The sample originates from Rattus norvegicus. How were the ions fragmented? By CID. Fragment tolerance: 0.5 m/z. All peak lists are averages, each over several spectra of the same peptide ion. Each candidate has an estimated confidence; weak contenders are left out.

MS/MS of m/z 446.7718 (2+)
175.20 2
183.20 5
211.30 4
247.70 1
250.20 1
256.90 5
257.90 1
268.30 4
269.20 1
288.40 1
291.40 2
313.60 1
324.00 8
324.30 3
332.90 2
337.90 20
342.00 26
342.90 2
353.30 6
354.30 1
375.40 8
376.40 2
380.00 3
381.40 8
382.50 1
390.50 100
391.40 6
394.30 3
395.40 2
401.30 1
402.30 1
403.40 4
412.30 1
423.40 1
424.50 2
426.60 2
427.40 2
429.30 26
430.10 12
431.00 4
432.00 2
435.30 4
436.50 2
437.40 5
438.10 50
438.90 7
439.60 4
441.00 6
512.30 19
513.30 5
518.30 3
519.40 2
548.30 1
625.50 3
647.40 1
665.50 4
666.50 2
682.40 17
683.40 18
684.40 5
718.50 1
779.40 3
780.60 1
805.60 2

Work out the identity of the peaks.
{"175.20": "y_1 +R", "375.40": "y_3 +SL", "512.30": "y_4 +H", "256.90": "y_4²⁺", "625.50": "y_5 +L", "682.40": "y_6 +G", "342.00": "y_6²⁺", "390.50": "y_7²⁺ +P", "211.30": "b_2 +LP", "268.30": "b_3 +G", "381.40": "b_4 +L", "518.30": "b_5 +H", "665.50": "y_6-NH3", "183.20": "a_2", "438.10": "parent-H2O²⁺", "376.40": "y_3+i", "382.50": "b_4+i", "513.30": "y_4+i", "666.50": "y_6-NH3+i"}

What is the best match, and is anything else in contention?
LPGLHSLR
Confidence: 0.99

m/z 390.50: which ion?
m/z 390.50 corresponds to y_7²⁺, i.e. the last 7 residues (PGLHSLR), charge 2+.